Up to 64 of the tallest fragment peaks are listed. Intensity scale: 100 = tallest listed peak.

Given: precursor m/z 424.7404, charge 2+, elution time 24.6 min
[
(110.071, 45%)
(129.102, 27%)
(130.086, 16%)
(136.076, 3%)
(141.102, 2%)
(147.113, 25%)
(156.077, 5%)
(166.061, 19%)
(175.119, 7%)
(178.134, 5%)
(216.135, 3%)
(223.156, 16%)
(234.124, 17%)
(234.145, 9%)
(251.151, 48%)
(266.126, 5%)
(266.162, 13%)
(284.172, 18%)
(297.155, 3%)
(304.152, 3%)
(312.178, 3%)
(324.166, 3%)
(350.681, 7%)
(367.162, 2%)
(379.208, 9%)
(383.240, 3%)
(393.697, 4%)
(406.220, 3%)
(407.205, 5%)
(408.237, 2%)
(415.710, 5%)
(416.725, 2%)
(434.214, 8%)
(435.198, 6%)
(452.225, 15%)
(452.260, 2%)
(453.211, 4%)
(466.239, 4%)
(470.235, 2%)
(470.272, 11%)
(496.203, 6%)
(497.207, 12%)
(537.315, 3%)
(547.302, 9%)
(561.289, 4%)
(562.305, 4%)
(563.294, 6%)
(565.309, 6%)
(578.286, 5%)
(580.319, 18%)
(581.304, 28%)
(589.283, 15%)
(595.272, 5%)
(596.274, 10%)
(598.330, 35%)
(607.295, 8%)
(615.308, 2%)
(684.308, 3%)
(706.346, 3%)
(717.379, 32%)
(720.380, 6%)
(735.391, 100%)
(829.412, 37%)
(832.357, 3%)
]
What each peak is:
m/z 147.113: y1
m/z 284.172: y2
m/z 383.240: y3
m/z 470.272: y4
m/z 598.330: y5
m/z 735.391: y6
m/z 251.151: b2
m/z 379.208: b3
m/z 466.239: b4
m/z 565.309: b5
m/z 129.102: y1-H2O
m/z 130.086: y1-NH3
m/z 266.162: y2-H2O
m/z 452.260: y4-H2O
m/z 580.319: y5-H2O
m/z 581.304: y5-NH3
m/z 717.379: y6-H2O
m/z 547.302: b5-H2O
m/z 223.156: a2
m/z 537.315: a5
m/z 266.126: int HQ
m/z 324.166: int SVH
m/z 452.225: int HQSV
m/z 110.071: imm(H)
Candidate sequences:
1. LHQSVHK (confident)
Mods: none | Chemical formula: C37H61N13O10 | Calculated monoisotopic mass: 847.4664 Da | Error: -0.2 ppm | Intensity explained: 66% | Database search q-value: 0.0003

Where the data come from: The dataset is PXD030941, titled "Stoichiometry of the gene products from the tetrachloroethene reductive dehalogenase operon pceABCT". Proteins were proteolysed with trypsin. Mass spectrometer used: Orbitrap Exploris 480.